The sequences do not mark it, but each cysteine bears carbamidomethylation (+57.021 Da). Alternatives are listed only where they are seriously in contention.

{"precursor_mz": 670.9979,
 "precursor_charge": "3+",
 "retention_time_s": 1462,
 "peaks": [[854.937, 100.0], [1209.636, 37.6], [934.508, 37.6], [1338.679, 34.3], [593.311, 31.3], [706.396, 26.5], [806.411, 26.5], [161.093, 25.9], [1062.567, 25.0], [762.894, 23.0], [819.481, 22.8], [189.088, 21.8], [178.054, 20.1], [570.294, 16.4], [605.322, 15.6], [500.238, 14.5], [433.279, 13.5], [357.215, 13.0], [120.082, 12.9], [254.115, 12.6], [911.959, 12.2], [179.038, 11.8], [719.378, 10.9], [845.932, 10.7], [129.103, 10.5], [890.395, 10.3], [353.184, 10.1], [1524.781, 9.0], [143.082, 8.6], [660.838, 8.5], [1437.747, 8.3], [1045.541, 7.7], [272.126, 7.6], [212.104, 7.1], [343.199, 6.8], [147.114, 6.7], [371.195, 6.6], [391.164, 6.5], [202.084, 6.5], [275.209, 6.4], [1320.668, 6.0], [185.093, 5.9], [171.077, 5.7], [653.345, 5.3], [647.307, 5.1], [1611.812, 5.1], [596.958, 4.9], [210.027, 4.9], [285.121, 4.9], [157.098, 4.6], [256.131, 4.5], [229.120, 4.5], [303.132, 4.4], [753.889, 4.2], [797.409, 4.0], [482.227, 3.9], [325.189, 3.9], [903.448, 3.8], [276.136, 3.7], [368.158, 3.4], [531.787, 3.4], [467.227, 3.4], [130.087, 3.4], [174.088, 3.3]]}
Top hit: TSNPSSVEFQDLLCGTKK
Conf.: almost certain, 99%
Modifications: only the fixed ones; Molecular formula: C85H139N23O31S; Precursor mass error: -0.5 ppm; Share of listed intensity explained: 86%; Bonds covered: 15 of 17; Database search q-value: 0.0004; Protein: Orotidine 5'-phosphate decarboxylase (pyrF, Q1Q1G1); Protein's organism: Kuenenia stuttgartiensis; Precursor neutral mass: 2009.972 Da
Peak identities: 120.082 imm(F); 129.103 y(1)-H2O; 130.087 y(1)-NH3; 147.114 y(1); 157.098 int PS-CO; 161.093 a(2); 171.077 b(2)-H2O; 174.088 int SN-CO; 185.093 int PS; 189.088 b(2); 202.084 int SN; 212.104 int NP; 229.120 int VE; 254.115 int PSS-H2O; 272.126 int PSS; 275.209 y(2); 276.136 int FQ; 285.121 b(3)-H2O; 303.132 b(3); 371.195 int PSSV; 391.164 int FQD; 433.279 y(4); 500.238 int PSSVE; 531.787 y(9)++; 570.294 y(15)+++; 593.311 y(5); 605.322 y(10)++; 647.307 int PSSVEF; 660.838 y(11)-H2O++; 706.396 y(6); 719.378 y(12)++; 753.889 y(13)-H2O++; 762.894 y(13)++; 797.409 y(14)-H2O++; 806.411 y(14)++; 819.481 y(7); 845.932 y(15)-H2O++; 854.937 y(15)++; 903.448 y(16)-NH3++; 911.959 y(16)++; 934.508 y(8); 1045.541 y(9)-NH3; 1062.567 y(9); 1209.636 y(10); 1320.668 y(11)-H2O; 1338.679 y(11); 1437.747 y(12); 1524.781 y(13); 1611.812 y(14)

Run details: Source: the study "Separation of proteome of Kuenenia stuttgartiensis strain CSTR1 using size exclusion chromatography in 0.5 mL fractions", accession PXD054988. The sample was prepared from Candidatus Kuenenia stuttgartensis. Experimental condition: run type: fraction series; strain: CSTR1; material: cell extract; extract: size exclusion fraction F18 (0.5 mL); fraction: F18. Digest: trypsin. Fragmentation by HCD; spectra measured on Orbitrap Fusion.